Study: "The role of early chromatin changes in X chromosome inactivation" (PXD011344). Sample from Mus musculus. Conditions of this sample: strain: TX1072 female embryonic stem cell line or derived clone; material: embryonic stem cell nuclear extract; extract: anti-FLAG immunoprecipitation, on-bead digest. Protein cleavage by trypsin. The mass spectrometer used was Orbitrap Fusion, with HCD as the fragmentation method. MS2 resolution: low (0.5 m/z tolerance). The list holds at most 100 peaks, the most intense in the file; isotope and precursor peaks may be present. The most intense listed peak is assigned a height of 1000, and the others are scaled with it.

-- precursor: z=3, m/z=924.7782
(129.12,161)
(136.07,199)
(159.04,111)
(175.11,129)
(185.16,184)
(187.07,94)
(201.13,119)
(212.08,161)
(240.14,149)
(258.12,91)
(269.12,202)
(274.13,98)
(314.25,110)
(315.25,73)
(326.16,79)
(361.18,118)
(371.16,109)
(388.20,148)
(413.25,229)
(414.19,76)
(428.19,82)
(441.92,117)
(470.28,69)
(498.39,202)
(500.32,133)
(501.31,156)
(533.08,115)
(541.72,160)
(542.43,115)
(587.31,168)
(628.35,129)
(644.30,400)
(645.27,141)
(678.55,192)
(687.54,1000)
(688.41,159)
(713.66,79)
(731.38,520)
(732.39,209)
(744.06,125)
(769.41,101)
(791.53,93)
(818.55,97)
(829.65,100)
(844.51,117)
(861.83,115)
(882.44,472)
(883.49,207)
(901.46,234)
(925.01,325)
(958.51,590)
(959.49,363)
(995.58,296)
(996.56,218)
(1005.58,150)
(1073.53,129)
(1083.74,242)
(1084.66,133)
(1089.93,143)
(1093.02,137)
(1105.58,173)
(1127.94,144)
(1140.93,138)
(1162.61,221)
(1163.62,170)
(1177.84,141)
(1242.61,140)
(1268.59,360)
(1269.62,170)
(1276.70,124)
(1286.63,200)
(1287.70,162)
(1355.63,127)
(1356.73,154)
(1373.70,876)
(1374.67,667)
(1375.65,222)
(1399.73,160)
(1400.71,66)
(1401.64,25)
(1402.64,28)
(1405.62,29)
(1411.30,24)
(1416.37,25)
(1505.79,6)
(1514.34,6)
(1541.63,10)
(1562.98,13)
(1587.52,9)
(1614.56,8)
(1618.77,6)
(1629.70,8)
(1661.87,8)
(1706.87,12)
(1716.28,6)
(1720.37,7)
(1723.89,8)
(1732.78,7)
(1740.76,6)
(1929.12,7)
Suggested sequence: SPLDPDSGLLSCTLPNGFGGLSGPEGER
Est. probability: 99%
Calculated mass: 2771.3072 Da; Bond coverage: 18 of 27; Protein match: Sentrin-specific protease 3 (Senp3, Q9EP97); Protein positions: 226-253; Organism: Mus musculus; Precursor neutral mass: 2771.313 Da; Residues whose order the peaks leave open: S1-P2, L3-D4, P5-G8, S11-T13, P24-E25, G26-E27
Annotation: y1 at 175.11; y3 at 361.18; y5 at 587.31; y6 at 644.30; y7 at 731.38; y8 at 844.51; y9 at 901.46; y10 at 958.51; y11 at 1105.58; y12 at 1162.61; y13 at 1276.70; y14 at 1373.70; y14 2+ at 687.54; y15 2+ at 744.06; b2 at 185.16; b4 at 413.25; b8 at 769.41; b9 at 882.44; b9 2+ at 441.92; b10 at 995.58; b13 at 1286.63; b14 at 1399.73; y14-H2O at 1355.63; y14-H2O 2+ at 678.55; b13-H2O at 1268.59; b4 13C at 414.19; y6 13C at 645.27; y7 13C at 732.39; y10 13C at 959.49; b10 13C at 996.56; y12 13C at 1163.62; b13-H2O 13C at 1269.62; b13 13C at 1287.70; y14 13C at 1374.67; b14 13C at 1400.71